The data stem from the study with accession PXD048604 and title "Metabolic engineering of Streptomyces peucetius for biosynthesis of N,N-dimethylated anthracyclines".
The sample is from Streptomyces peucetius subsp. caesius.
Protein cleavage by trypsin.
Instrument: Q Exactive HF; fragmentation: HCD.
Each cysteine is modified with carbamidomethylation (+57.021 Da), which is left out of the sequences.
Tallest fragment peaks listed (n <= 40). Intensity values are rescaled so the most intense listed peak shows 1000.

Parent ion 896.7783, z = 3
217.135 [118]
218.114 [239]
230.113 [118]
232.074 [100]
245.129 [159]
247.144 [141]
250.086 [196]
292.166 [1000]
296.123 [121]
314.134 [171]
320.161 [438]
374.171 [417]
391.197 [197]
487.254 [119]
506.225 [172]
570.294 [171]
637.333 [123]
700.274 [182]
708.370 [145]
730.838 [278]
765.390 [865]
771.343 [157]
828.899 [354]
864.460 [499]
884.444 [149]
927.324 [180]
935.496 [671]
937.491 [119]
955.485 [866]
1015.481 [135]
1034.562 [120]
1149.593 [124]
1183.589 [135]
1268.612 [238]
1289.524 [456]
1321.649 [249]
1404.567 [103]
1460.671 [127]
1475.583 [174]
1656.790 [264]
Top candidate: IEQERDLAPSEVGDDVAVGAYVAER
Chance of being right: 99%
PTMs: none | Chemical formula: C114H182N32O43 | Theoretical neutral mass: 2687.3039 Da | Mass error: +3.4 ppm | Cleavages seen: 12 of 24 | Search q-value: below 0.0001
Assigned peaks: 637.333 is y5; 708.370 is y6; 765.390 is y7; 864.460 is y8; 935.496 is y9; 1034.562 is y10; 1149.593 is y11; 1321.649 is y13; 884.444 is b7; 955.485 is b8; 570.294 is b10++; 1268.612 is b11; 320.161 is b5-NH3++; 296.123 is int(PSE-H2O); 314.134 is int(PSE); 391.197 is int(VGAY)